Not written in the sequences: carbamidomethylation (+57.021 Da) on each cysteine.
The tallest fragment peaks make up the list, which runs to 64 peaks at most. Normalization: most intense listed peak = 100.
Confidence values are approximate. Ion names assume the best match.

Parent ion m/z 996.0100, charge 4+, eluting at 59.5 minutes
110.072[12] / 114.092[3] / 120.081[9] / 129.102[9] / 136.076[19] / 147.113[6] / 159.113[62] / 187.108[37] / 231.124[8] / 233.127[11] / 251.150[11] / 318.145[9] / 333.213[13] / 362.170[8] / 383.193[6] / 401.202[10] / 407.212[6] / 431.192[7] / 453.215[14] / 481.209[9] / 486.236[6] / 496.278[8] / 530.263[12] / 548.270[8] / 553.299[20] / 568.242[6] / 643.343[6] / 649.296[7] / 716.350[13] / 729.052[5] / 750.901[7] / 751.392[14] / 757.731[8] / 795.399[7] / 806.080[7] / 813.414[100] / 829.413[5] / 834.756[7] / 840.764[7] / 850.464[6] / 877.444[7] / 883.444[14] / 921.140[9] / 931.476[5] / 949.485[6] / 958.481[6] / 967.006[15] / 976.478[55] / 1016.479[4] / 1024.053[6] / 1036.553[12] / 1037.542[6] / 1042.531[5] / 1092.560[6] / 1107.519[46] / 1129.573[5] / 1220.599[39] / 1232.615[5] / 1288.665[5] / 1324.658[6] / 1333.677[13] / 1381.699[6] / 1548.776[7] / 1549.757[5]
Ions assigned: y1 +K at 147.113; y3 +SV at 333.213; y4 +Y at 496.278; y5 +G at 553.299; y7 +PY at 813.414; y7(2+) at 407.212; y8 +Y at 976.478; y9 +M at 1107.519; y10 +L at 1220.599; y11 +L at 1333.677; y13 +SQ at 1548.776; y31(3+) at 1232.615; y32(4+) +V at 949.485; b2 +SV at 187.108; b4 +VD at 401.202; b5 +F at 548.270; b13(2+) at 750.901; b17(2+) at 967.006; b22(3+) at 840.764; b23(2+) +Q at 1324.658; b23(3+) at 883.444; b24(3+) +L at 921.140; y1-H2O at 129.102; y7-H2O at 795.399; b4-H2O at 383.193; b5-H2O at 530.263; b6-H2O at 643.343; b9-H2O at 1036.553; b9-NH3 at 1037.542; a2 at 159.113; internal LH at 251.150; internal PYG at 318.145; internal VDF at 362.170; internal YPYG at 481.209; internal PYGYS at 568.242; Imm-H at 110.072; Imm-F at 120.081; Imm-Y at 136.076
Best hit: SVVDFIQKHGNFKGFIDLHSYSQLLMYPYGYSVK
Certainty: 0.99
Calculated monoisotopic mass: 3979.9971 Da; From protein: Carboxypeptidase A4 (CPA4, Q9UI42)

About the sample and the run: The sample is from Homo sapiens. Digest: trypsin. Ions fragmented via HCD.